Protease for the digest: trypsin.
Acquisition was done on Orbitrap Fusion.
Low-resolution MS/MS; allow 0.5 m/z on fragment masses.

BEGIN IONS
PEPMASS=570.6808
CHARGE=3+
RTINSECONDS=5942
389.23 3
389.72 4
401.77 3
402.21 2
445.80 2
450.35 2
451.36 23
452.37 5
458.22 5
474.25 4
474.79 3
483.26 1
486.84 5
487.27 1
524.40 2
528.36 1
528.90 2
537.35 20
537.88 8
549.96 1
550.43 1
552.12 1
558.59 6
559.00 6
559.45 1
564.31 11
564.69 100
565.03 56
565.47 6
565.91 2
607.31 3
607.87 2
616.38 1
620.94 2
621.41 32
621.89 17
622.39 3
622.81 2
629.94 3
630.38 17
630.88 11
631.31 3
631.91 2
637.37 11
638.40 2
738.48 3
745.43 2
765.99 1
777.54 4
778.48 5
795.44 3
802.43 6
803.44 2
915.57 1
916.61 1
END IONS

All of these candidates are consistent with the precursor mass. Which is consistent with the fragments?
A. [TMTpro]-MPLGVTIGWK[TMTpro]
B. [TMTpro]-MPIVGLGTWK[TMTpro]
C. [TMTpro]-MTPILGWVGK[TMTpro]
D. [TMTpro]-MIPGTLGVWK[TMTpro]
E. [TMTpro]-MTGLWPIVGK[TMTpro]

The answer is B. Match counts for b and y ions: 3 for A, 8 for B, 3 for C, 2 for D and 4 for E.

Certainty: 0.99
Matched peaks:
401.77	b5(2+)
451.36	y1
452.37	y1 isotope
486.84	b7(2+)
537.35	b8(2+)
564.69	precursor-H2O(3+)
621.41	b9-H2O(2+)
630.38	b9(2+)
637.37	y2
638.40	y2 isotope
738.48	y3
795.44	y4
802.43	b5
803.44	b5 isotope